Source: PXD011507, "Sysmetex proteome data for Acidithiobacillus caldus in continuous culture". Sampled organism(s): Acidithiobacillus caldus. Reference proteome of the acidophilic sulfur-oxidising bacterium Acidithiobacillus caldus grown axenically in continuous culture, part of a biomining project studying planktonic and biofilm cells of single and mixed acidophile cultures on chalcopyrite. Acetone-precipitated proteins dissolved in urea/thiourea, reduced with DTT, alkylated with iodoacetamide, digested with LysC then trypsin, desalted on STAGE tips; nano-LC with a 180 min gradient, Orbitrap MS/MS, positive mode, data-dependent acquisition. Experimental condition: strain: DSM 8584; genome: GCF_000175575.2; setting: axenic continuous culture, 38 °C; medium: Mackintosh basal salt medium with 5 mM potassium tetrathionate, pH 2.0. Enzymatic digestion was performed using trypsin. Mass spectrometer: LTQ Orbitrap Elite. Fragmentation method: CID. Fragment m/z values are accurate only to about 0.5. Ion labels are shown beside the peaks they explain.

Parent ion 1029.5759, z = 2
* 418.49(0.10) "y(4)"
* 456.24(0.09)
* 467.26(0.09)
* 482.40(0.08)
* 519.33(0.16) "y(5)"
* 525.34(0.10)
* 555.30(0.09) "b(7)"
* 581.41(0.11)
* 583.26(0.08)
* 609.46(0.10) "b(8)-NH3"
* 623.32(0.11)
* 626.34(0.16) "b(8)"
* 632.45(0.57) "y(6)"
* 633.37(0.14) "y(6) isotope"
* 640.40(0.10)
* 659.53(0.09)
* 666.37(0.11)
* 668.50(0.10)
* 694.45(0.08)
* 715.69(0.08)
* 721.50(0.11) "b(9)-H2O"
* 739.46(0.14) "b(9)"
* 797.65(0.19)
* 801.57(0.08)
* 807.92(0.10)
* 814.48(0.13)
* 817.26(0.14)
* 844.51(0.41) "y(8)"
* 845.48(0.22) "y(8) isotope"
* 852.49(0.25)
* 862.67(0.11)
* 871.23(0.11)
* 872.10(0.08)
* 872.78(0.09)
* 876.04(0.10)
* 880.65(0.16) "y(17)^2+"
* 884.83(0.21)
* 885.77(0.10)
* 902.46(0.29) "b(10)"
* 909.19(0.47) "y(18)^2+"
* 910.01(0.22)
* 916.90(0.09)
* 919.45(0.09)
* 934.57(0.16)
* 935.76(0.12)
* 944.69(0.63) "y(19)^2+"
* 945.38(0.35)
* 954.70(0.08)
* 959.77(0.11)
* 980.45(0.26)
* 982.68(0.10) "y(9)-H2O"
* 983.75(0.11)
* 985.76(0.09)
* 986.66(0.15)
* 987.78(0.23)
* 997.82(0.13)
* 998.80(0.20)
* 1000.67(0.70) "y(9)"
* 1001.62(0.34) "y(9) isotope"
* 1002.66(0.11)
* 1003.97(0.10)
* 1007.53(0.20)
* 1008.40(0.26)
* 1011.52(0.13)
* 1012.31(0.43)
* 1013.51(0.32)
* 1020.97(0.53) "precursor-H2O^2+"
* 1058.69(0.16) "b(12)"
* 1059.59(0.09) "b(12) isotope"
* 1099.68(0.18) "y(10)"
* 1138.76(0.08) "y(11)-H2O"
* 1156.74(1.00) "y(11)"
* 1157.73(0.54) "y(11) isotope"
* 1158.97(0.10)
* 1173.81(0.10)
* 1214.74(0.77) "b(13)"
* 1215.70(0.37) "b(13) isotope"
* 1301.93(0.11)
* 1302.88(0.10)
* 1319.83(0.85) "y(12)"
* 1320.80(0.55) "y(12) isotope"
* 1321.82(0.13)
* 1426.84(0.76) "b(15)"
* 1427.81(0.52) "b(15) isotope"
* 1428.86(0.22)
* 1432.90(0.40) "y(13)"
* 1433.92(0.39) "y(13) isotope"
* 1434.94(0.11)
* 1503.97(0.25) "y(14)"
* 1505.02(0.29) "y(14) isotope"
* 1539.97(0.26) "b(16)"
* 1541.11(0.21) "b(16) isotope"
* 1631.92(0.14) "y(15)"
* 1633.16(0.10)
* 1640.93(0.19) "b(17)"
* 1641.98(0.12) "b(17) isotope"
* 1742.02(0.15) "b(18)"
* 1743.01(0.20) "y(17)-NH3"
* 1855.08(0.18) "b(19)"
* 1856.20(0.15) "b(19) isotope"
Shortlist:
#1 VAAGGAQALYGVRPDITTLGK (prob. 99%)
PTMs: none
Elemental formula: C91H152N26O28
Cleavages seen: 16 of 20
From protein: Glutamate-1-semialdehyde 2,1-aminomutase (hemL, A0A1E7YK46)
Protein positions: 248-268
Residues whose order the peaks leave open: V1-A2, G5-A6, P14-D15, G20-K21